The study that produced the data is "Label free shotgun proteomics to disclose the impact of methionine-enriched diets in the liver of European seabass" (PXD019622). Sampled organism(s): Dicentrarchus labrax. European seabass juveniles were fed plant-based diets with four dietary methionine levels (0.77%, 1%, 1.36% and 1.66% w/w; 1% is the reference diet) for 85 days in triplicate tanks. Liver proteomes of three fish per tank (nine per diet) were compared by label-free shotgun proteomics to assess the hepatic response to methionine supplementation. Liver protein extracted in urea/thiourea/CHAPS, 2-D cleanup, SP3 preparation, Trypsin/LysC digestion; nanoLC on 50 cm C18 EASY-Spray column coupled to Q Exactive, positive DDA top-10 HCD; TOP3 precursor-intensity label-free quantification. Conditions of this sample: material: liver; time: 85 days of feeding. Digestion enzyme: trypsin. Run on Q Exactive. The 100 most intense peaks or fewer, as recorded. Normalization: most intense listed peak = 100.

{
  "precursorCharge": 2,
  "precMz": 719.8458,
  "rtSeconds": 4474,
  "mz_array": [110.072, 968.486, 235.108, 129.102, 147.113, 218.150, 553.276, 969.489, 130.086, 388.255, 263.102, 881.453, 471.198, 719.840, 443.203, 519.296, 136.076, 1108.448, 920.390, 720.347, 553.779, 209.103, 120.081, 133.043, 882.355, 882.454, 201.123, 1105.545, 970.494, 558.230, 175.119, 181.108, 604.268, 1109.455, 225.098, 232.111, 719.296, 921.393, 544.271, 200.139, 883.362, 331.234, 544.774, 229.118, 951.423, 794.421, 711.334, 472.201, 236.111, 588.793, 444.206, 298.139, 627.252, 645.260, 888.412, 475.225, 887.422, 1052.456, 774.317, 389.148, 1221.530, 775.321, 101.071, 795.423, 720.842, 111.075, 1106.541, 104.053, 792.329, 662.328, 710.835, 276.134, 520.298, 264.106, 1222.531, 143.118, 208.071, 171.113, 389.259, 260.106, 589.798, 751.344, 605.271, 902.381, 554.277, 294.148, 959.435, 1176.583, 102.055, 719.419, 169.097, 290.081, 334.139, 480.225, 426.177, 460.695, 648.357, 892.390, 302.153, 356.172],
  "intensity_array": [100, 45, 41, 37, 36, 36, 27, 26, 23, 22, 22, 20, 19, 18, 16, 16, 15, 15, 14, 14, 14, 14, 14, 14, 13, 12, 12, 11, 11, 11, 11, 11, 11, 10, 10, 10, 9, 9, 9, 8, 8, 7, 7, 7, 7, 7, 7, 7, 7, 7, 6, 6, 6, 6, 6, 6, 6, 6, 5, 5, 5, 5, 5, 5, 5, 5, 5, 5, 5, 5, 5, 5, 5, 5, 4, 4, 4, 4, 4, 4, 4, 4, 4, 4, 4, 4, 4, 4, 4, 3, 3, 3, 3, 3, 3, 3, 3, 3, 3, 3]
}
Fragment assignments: Imm-H at 110.07, y9 at 968.49, a2 at 235.11, y1-H2O at 129.10, y1 at 147.11, y2 at 218.15, y10 2+ at 553.28, y9 M+1 at 969.49, y1-NH3 at 130.09, y4 at 388.26, b2 at 263.10, y8 at 881.45, b4 at 471.20, p 2+ at 719.84, a4 at 443.20, y5 at 519.30, b10 at 1108.45, b8 at 920.39, p 2+ M+1 at 720.35, y10 2+ M+1 at 553.78, internal AH at 209.10, Imm-F at 120.08, y8 M+1 at 882.45, y2-NH3 at 201.12, y10 at 1105.55, y9 M+2 at 970.49, b5 at 558.23, internal AH-CO at 181.11, b10 M+1 at 1109.46, internal HS at 225.10, internal QM-CO at 232.11, b8 M+1 at 921.39, y10-H2O 2+ at 544.27, y2-H2O at 200.14, y3 at 331.23, y10-H2O 2+ M+1 at 544.77, y7 at 794.42, p-NH3 2+ at 711.33, b4 M+1 at 472.20, a2 M+1 at 236.11, y11 2+ at 588.79, a4 M+1 at 444.21, b6-H2O at 627.25, b6 at 645.26, b7-H2O at 774.32, b11 at 1221.53, b7-H2O M+1 at 775.32, Imm-Q at 101.07, y7 M+1 at 795.42, p 2+ M+2 at 720.84, Imm-H M+1 at 111.08, y10 M+1 at 1106.54, Imm-M at 104.05, b7 at 792.33, y12 2+ at 662.33, p-H2O 2+ at 710.84, internal FQ at 276.13, y5 M+1 at 520.30, b2 M+1 at 264.11, b11 M+1 at 1222.53, internal GL-CO at 143.12, internal GL at 171.11, y4 M+1 at 389.26, internal QM at 260.11, b8-H2O at 902.38, y10 2+ M+2 at 554.28, y11 at 1176.58, b3 at 334.14, b8 2+ at 460.70, a8 at 892.39, internal MGL at 302.15, internal FAH at 356.17
Top hit: DFAHSSFQMGLAK, very strong
PTMs: none
Chemical formula: C64H95N17O19S
Theoretical neutral mass: 1437.6711 Da
Error: +4.1 ppm
Share of listed intensity explained: 84%
Source protein: Isocitrate dehydrogenase [NADP] (idh1, A0A8C4IYQ0)
Position in protein: 207-219
Observed mass: 1437.677 Da